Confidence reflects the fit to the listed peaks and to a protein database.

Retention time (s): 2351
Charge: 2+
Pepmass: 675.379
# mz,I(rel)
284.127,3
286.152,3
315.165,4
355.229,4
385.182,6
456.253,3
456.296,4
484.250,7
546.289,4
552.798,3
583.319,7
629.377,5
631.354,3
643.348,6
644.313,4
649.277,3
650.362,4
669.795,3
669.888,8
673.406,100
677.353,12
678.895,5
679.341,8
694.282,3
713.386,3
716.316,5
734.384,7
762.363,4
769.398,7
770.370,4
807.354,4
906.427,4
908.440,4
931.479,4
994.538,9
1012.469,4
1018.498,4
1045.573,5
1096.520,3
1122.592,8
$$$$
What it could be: {"KVQFIYDLPAR": "probable"}
Calculated mass: 1348.7503 Da; Backbone bonds with an ion: 5 of 10; Precursor neutral mass: 1348.743 Da
Ion assignments: 994.538 y8 | 1122.592 y9 | 734.384 y6 | 456.296 y4 | 552.798 b9 2+

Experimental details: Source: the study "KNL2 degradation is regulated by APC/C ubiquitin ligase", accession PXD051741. Source species: Arabidopsis thaliana. Experimental condition: extract: IgG bead affinity purification, in-gel tryptic digest. Proteins were subjected to digestion with trypsin. Analysis was carried out on maXis.